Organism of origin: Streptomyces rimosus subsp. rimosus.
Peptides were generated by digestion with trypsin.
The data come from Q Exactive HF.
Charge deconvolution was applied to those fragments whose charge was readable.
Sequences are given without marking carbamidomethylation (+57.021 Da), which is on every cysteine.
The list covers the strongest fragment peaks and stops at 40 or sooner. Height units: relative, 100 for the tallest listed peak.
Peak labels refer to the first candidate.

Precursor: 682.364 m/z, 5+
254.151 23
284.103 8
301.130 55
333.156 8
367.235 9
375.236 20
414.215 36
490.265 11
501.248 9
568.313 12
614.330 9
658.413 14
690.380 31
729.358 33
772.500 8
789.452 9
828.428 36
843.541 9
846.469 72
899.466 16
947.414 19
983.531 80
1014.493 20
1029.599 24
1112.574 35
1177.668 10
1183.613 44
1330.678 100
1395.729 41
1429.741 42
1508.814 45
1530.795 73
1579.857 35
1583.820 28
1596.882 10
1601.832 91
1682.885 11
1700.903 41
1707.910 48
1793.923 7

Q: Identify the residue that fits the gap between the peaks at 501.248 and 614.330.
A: The gap comes to 113.082. The residue that fits is leucine or isoleucine (L/I), residue mass 113.084.

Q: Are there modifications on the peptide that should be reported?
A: Negative.

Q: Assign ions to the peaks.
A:
y3 375.236
y4 490.265
y6 690.380
y7 789.452
y8 846.469
y9 983.531
y10 1112.574
y11 1183.613
y12 1330.678
y13 1429.741
y14 1530.795
y15 1601.832
y16 1700.903
b2 301.130
b3 414.215
b4 501.248
b5 614.330
b6 729.358
b7 828.428
b8 899.466
b9 1014.493
b13 1395.729
b14 1508.814
b15 1579.857
b16 1707.910
y15-H2O 1583.820
y16-H2O 1682.885
internal PGV 254.151
internal PGVL 367.235

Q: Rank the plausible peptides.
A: YHISLDVADKPGVLAQVATVFAEHGVSIDTVR (firm)

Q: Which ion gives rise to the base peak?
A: The signal at m/z 1330.678 is annotated y12: the last 12 residues (FAEHGVSIDTVR), charge 1+.

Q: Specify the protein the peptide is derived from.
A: Homoserine dehydrogenase (hom, A0ABY3YYX2), residues 351 to 382.

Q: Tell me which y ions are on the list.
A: y3, y4, y6, y7, y8, y9, y10, y11, y12, y13, y14, y15 and y16.